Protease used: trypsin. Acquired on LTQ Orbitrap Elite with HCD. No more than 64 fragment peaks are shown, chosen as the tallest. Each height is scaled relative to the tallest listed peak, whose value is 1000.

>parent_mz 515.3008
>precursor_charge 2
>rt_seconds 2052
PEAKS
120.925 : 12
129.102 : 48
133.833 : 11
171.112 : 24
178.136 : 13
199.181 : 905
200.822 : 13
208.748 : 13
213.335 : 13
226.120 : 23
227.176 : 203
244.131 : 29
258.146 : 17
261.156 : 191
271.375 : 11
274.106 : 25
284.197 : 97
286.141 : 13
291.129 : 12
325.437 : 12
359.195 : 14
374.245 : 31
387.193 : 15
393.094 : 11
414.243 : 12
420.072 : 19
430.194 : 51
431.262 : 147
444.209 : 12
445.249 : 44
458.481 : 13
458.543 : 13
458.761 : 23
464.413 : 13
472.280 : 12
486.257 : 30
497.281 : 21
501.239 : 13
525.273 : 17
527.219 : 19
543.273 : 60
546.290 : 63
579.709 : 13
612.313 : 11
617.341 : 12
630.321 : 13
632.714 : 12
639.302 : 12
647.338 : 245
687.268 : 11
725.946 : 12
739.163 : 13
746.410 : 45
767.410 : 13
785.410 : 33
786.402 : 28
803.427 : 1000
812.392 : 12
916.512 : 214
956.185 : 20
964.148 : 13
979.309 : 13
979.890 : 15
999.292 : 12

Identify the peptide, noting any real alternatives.
IIGVTDGINK
Reliability: 0.99

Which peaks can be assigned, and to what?
y2 261.156 | y3 374.245 | y4 431.262 | y5 546.290 | y6 647.338 | y7 746.410 | y8 803.427 | y9 916.512 | y9²⁺ 458.761 | b2 227.176 | b3 284.197 | y1-H2O 129.102 | y2-NH3 244.131 | y8-H2O 785.410 | y8-NH3 786.402 | a2 199.181 | internal IG 171.112 | internal GVT 258.146 | internal TDG 274.106 | internal DGI 286.141 | internal TDGI 387.193

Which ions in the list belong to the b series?
b2 and b3.

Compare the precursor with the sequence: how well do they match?
Compared with the calculated m/z (515.3006), the error amounts to +0.4 ppm.

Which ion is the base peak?
At m/z 803.427 the ion is y8, which denotes the last 8 residues (GVTDGINK), charge 1+.

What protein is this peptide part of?
HTH-type transcriptional regulator AppY (appY, P05052), residues 237 to 246.